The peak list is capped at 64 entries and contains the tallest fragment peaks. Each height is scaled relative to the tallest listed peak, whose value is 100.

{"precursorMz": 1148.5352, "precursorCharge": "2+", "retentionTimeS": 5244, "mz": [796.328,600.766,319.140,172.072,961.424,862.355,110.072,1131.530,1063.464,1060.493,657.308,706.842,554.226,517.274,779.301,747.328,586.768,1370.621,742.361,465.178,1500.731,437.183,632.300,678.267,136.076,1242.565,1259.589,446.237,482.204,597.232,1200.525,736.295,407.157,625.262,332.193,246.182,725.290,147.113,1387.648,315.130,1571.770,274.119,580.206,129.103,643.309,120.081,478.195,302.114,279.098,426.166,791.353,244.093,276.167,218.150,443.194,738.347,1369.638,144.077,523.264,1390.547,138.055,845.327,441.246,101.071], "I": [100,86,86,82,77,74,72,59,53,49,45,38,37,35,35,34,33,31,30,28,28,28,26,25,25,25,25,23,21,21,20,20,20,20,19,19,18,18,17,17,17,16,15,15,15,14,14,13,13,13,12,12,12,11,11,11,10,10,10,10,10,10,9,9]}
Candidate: [Carbamyl]-QFYDQALQQAVVDDDANNAK
Match confidence: probable, 90%
PTMs: carbamylation on the N-terminus
Molecular formula: C97H146N28O37
Calculated mass: 2295.0404 Da
Mass error: +6.7 ppm
Source protein: CD81 antigen (CD81, P60033)
Residues: 125-144
Protein's organism: Homo sapiens
Order taken from the database: none
Fragment matches: 796.33 (b6); 319.14 (b2); 172.07 (b1); 961.42 (y9); 862.36 (y8); 1131.53 (y11); 1060.49 (y10); 554.23 (int(FYDQ)); 517.27 (y5); 779.30 (b6-17); 747.33 (y7); 1370.62 (y13-17); 742.36 (y14-17(2+)); 465.18 (b3-17); 1500.73 (y14); 632.30 (y6); 136.08 (Y immonium); 1242.57 (y12-17); 1259.59 (y12); 446.24 (y4); 482.20 (b3); 597.23 (b4); 407.16 (int(YDQ)); 332.19 (y3); 725.29 (b5); 147.11 (y1); 1387.65 (y13); 315.13 (int(DQA)); 1571.77 (y15); 580.21 (b4-17); 129.10 (y1-18); 120.08 (F immonium); 478.20 (int(YDQA)); 302.11 (b2-17); 279.10 (int(YD)); 426.17 (int(FYD)); 244.09 (int(DQ)); 218.15 (y2); 1369.64 (y13-18); 144.08 (a1); 845.33 (y8-17); 441.25 (int(QALQ)); 101.07 (Q immonium)

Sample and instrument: The sample comes from Homo sapiens. Conditions of this sample: material: T lymphocyte nuclei; silac mix: resting vs IL-2 stimulated 5 min. Proteins were cut into peptides with trypsin. Ion dissociation was performed by HCD.